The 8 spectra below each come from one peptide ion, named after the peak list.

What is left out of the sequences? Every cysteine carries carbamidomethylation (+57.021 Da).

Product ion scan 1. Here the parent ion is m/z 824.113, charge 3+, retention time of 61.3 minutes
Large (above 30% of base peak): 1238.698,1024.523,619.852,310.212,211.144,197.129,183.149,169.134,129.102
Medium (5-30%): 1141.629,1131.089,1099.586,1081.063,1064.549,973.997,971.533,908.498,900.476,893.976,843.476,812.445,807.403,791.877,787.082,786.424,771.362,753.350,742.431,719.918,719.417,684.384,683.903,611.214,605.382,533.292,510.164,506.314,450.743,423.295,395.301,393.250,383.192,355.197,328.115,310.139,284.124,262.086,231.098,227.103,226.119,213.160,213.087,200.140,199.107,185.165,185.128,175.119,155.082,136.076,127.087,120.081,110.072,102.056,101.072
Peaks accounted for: 175.119 is y1+, 605.382 is y5+, 742.431 is y6+, 843.476 is y7+, 971.533 is y8+, 1141.629 is y10+, 1238.698 is y11+, 619.852 is y11++, 683.903 is y12++, 719.417 is y13++, 812.445 is y15++, 893.976 is y16++, 973.997 is y17++, 1024.523 is y18++, 1081.063 is y19++, 211.144 is b2+, 310.212 is b3+, 423.295 is b4+, 684.384 is b6+, 900.476 is b8-H2O+, 183.149 is a2+, 395.301 is a4+, 127.087 is int PG-CO, 155.082 is int PG, 169.134 is int PV-CO, 185.165 is int VI-CO, 197.129 is int PV, 200.140 is int AK, 213.160 is int VI, 262.086 is int TC, 510.164 is int CYAD, 101.072 is imm. Q, 110.072 is imm. H, 120.081 is imm. F, 136.076 is imm. Y, 719.918 is y13++ 13C
Peptide: LPVITCYADAKPGLQTHGFIIR
Estimated confidence: 99%
Matched intensity: 69%
Cleavages seen: 15 of 21
Order not fixed by the main ion series: L1-P2, A8-D9, G13-L14, G18-I21

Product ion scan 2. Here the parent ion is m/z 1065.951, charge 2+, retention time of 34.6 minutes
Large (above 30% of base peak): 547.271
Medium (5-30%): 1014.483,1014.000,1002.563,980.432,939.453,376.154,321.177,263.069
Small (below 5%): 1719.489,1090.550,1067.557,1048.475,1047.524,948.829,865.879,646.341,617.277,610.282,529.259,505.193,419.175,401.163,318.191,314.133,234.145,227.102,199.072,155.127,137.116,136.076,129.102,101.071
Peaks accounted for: 234.145 is y2+, 321.177 is y3+, 547.271 is y5+, 646.341 is y6+, 1048.475 is y10+, 263.069 is b2+, 376.154 is b3+, 505.193 is b4+, 129.102 is y1-H2O+, 529.259 is y5-H2O+, 199.072 is b2-CH4SO+, 227.102 is int PE, 314.133 is int PES, 401.163 is int PESS
Peptide: M[Oxidation]DIETNDTFSDEAVPESSK
Estimated confidence: 90%
Matched intensity: 65%
Cleavages seen: 8 of 18
Order not fixed by the main ion series: M1-D2, T5-F9, S10-A13, P15-E16, S18-K19

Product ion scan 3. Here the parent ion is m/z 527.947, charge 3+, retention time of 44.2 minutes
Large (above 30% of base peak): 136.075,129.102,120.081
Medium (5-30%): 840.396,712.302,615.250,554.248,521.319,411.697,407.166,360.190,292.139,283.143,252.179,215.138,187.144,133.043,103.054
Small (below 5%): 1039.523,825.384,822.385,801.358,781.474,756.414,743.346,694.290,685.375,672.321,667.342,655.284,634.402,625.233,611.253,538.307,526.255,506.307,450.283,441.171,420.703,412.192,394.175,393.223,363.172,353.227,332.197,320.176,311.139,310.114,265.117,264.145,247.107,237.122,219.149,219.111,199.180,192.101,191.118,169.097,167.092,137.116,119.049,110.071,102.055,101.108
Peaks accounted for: 450.283 is y3+, 521.319 is y4+, 634.402 is y5+, 781.474 is y6+, 672.321 is b6+, 801.358 is b7+, 129.102 is y1-H2O+, 526.255 is b5-NH3+, 101.108 is a1+, 332.197 is int FLA, 102.055 is imm. E, 120.081 is imm. F
Peptide: KADVEEEFLAFRK
Estimated confidence: 90%
Matched intensity: 38%
Cleavages seen: 5 of 12
Order not fixed by the main ion series: K1-E6, F11-K13

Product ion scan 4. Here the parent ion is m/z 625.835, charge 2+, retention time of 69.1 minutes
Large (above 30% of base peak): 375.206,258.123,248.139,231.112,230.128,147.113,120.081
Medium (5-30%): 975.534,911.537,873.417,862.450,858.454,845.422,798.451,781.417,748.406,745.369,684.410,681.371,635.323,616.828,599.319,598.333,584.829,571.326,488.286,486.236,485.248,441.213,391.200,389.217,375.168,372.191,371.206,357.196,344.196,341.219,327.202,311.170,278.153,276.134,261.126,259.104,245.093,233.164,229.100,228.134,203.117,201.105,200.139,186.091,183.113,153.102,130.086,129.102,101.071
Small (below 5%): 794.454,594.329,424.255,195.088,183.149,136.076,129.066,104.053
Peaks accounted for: 147.113 is y1+, 278.153 is y2+, 375.206 is y3+, 488.286 is y4+, 635.323 is y5+, 748.406 is y6+, 862.450 is y7+, 975.534 is y8+, 276.134 is b2+, 389.217 is b3+, 129.102 is y1-H2O+, 130.086 is y1-NH3+, 261.126 is y2-NH3+, 357.196 is y3-H2O+, 571.326 is y5-CH4SO+, 684.410 is y6-CH4SO+, 798.451 is y7-CH4SO+, 845.422 is y7-NH3+, 911.537 is y8-CH4SO+, 258.123 is b2-H2O+, 259.104 is b2-NH3+, 371.206 is b3-H2O+, 372.191 is b3-NH3+, 485.248 is b4-H2O+, 486.236 is b4-NH3+, 598.333 is b5-H2O+, 599.319 is b5-NH3+, 745.369 is b6-H2O+, 858.454 is b7-H2O+, 101.071 is a1+, 248.139 is a2+, 616.828 is parent-H2O++, 200.139 is int IN-CO, 201.105 is int PM-CO, 228.134 is int IN, 229.100 is int PM, 341.219 is int INL, 375.168 is int NLM[Oxidation], 104.053 is imm. M, 120.081 is imm. F
Peptide: QFINLM[Oxidation]LPMK
Estimated confidence: 99%
Matched intensity: 72%
Cleavages seen: 8 of 9
Order not fixed by the main ion series: Q1-F2

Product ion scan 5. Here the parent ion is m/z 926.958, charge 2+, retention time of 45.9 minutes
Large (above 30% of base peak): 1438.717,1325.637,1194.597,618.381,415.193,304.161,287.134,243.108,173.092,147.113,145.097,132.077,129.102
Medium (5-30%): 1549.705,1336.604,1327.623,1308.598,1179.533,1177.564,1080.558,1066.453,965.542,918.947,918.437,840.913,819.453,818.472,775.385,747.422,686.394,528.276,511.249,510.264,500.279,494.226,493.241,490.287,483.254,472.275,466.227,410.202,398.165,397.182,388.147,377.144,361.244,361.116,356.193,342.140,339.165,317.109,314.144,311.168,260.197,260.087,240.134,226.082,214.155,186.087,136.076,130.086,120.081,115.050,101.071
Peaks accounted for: 147.113 is y1+, 260.197 is y2+, 361.244 is y3+, 490.287 is y4+, 618.381 is y5+, 747.422 is y6+, 1080.558 is y9+, 1194.597 is y10+, 1325.637 is y11+, 1438.717 is y12+, 840.913 is y14++, 173.092 is b2+, 287.134 is b3+, 415.193 is b4+, 528.276 is b5+, 129.102 is y1-H2O+, 130.086 is y1-NH3+, 472.275 is y4-H2O+, 1177.564 is y10-NH3+, 775.385 is y13-NH3++, 397.182 is b4-H2O+, 398.165 is b4-NH3+, 510.264 is b5-H2O+, 511.249 is b5-NH3+, 145.097 is a2+, 500.279 is a5+, 918.437 is parent-NH3++, 186.087 is int AN, 243.108 is int NQ, 314.144 is int ANQ, 356.193 is int NQL, 361.116 is int MND, 377.144 is int NDF, 101.071 is imm. Q, 120.081 is imm. F, 918.947 is parent-NH3++ 13C
Peptide: TANQLMNDFAEKETLK
Estimated confidence: 99%
Matched intensity: 70%
Cleavages seen: 12 of 15
Order not fixed by the main ion series: T1-A2, D8-A10

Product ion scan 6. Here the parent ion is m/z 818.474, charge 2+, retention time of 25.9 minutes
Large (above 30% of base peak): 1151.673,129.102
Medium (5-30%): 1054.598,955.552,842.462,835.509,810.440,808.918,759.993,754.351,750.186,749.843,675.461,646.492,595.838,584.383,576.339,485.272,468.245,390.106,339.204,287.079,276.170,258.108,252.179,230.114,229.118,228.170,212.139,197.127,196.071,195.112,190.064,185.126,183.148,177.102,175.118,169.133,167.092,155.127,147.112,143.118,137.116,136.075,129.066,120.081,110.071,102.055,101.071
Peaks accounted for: 175.118 is y1+, 584.383 is y5+, 842.462 is y7+, 955.552 is y8+, 1151.673 is y10+, 576.339 is y10++, 228.170 is b2+, 485.272 is b4+, 339.204 is b3-H2O+, 468.245 is b4-NH3+, 101.071 is imm. Q, 102.055 is imm. E
Peptide: KVEQPVIEEPALKR
Estimated confidence: 90%
Matched intensity: 36%
Cleavages seen: 6 of 13
Order not fixed by the main ion series: K1-V2, E3-Q4, P5-V6, P10-K13

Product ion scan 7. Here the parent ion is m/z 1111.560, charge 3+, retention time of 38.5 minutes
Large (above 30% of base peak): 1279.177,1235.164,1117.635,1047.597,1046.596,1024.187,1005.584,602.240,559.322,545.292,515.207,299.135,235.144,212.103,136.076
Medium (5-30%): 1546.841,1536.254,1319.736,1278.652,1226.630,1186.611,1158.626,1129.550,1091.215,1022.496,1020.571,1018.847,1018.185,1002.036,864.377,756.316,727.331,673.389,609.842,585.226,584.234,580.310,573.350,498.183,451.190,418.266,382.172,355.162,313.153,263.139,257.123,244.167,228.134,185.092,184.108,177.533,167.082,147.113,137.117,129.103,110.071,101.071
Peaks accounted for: 147.113 is y1+, 545.292 is y5+, 673.389 is y6+, 1020.571 is y9+, 1117.635 is y10+, 559.322 is y10++, 609.842 is y11++, 1319.736 is y12+, 1546.841 is y14+, 1002.036 is y19++, 1186.611 is y23++, 1235.164 is y24++, 1278.652 is y25++, 1024.187 is y30+++, 263.139 is b2+, 864.377 is b8+, 129.103 is y1-H2O+, 1226.630 is y24-NH3++, 235.144 is a2+, 167.082 is int SP-H2O, 184.108 is int PN-CO, 185.092 is int SP, 212.103 is int PN, 228.134 is int VQ, 257.123 is int NAA, 299.135 is int PNS, 313.153 is int PSQ, 515.207 is int PNSTD, 573.350 is int PPHLK, 580.310 is int PGPSQI, 602.240 is int PNSTDS, 101.071 is imm. Q, 110.071 is imm. H, 136.076 is imm. Y
Peptide: YVPNSTDSPGPSQISNAAVQTTPPHLKPATEK
Estimated confidence: 90%
Matched intensity: 67%
Cleavages seen: 13 of 31
Order not fixed by the main ion series: Y1-V2, P3-D7, G10-Q13, I14-A18, V19-Q20, P24-L26, P28-E31

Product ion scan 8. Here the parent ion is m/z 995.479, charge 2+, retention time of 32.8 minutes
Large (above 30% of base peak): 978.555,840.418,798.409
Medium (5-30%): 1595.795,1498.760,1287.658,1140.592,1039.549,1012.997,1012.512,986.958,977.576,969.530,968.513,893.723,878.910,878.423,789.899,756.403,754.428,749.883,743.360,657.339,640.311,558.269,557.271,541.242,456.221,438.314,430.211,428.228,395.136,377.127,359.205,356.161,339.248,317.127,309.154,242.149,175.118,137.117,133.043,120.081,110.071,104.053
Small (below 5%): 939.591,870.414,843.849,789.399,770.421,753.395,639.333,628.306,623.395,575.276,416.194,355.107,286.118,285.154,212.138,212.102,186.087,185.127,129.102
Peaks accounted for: 175.118 is y1+, 359.205 is y3+, 575.276 is y5+, 743.360 is y7+, 840.418 is y8+, 968.513 is y9+, 1039.549 is y10+, 1140.592 is y11+, 1287.658 is y12+, 1498.760 is y14+, 749.883 is y14++, 798.409 is y15++, 878.423 is y16++, 395.136 is b3+, 557.271 is y5-H2O+, 628.306 is y6-H2O+, 789.399 is y15-H2O++, 789.899 is y15-NH3++, 377.127 is b3-H2O+, 986.958 is parent-NH3++, 212.102 is int PN, 309.154 is int PPN, 456.221 is int PPNF, 120.081 is imm. F, 133.043 is imm. C(cam)
Peptide: FSCPPNFTAKPPASESPR
Estimated confidence: 99%
Matched intensity: 58%
Cleavages seen: 12 of 17
Order not fixed by the main ion series: F1-S2, P5-N6, P12-A13, S14-E15, S16-P17

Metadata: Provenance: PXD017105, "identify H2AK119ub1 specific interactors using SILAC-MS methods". Species sampled: Homo sapiens. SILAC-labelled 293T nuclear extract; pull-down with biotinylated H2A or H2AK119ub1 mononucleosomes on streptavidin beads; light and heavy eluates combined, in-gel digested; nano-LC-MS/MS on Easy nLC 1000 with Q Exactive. Sample details: strain: HEK293T; material: nuclear extract pull-down; extract: mononucleosome pull-down, in-gel digest; bait: H2AK119ub1 mononucleosome and unmodified H2A mononucleosome mixed. The protease used was trypsin. Tandem mass spectra were obtained on Q Exactive by means of HCD fragmentation.